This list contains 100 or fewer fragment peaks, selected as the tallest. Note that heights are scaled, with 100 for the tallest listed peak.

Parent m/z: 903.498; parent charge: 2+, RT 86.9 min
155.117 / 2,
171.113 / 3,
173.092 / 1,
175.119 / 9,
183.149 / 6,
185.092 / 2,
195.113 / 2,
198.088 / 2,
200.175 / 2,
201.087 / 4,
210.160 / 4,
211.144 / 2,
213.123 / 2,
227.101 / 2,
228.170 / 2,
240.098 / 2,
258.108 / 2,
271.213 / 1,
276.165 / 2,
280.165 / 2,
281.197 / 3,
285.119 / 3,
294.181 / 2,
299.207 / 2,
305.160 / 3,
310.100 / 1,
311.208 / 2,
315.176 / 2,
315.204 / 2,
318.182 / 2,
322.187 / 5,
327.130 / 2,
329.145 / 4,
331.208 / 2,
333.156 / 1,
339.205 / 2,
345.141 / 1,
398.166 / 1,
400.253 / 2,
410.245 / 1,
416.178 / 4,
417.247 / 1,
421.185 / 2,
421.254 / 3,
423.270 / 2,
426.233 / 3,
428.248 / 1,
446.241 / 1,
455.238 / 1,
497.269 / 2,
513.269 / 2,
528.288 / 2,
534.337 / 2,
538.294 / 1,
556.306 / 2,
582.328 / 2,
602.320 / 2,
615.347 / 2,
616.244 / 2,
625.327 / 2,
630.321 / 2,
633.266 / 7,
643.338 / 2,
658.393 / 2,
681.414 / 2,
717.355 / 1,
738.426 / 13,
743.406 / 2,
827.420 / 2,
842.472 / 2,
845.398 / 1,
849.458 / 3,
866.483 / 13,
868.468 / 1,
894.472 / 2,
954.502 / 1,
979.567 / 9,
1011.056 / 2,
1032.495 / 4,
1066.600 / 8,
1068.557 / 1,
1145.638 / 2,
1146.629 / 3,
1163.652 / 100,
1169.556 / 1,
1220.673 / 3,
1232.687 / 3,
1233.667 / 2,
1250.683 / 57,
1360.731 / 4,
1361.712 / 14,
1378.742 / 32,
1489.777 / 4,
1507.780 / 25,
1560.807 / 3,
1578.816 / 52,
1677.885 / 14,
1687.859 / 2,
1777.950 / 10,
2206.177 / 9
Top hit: KVAEQSPSLQGFLVFR
Probability correct: 99%
Mods: none; Formula: C83H132N22O23; Intensity explained: 81%; Protein match: Tubulin alpha chain (g.28704, A0A1B6G5S4); Protein positions: 126-141; Neutral mass: 1804.981 Da
Ion assignments: y10 at 1163.65, y11 at 1250.68, y14 at 1578.82, y12 at 1378.74, y13 at 1507.78, y12-NH3 at 1361.71, y15 at 1677.89, y6 at 738.43, y7 at 866.48, y8 at 979.57, y1 at 175.12, y9 at 1066.60, y2 at 322.19, int. AEQ at 329.15, int. AE at 201.09, y12-H2O at 1360.73, y13-H2O at 1489.78, int. AEQS at 416.18, b2-H2O at 210.16, int. PSLQ at 426.23, y3 at 421.25, y7-NH3 at 849.46, int. VA at 171.11, y2-NH3 at 305.16, y14-H2O at 1560.81, y10-NH3 at 1146.63, b3-H2O at 281.20, y4 at 534.34, int. EQS-H2O at 327.13, a2 at 200.18, y10-H2O at 1145.64, int. SP at 185.09, int. EQ at 258.11, b3 at 299.21, y11-NH3 at 1233.67, b5 at 556.31, y10(2+) at 582.33, a6 at 615.35, b2 at 228.17, b6-H2O at 625.33, b2-NH3 at 211.14, b6 at 643.34, int. GFL at 318.18, a4 at 400.25, int. EQ-H2O at 240.10, int. PSLQGF at 630.32, b8 at 827.42, a3 at 271.21, b10 at 1068.56, b5-H2O at 538.29, b4 at 428.25, int. QGF at 333.16, int. LQGF at 446.24, int. AE-CO at 173.09, int. EQS at 345.14, int. GFLV at 417.25

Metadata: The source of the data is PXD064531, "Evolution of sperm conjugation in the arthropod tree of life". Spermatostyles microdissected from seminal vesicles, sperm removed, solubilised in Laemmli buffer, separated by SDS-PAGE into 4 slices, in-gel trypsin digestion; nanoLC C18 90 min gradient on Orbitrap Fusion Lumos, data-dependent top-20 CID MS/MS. Recorded for this sample: organism: Cuerna striata; material: spermatostyles (pooled from several males); extract: SDS-PAGE gel slice, in-gel tryptic digest; fraction: gel slice 3. The protease here was trypsin. Instrument used: Orbitrap Fusion Lumos.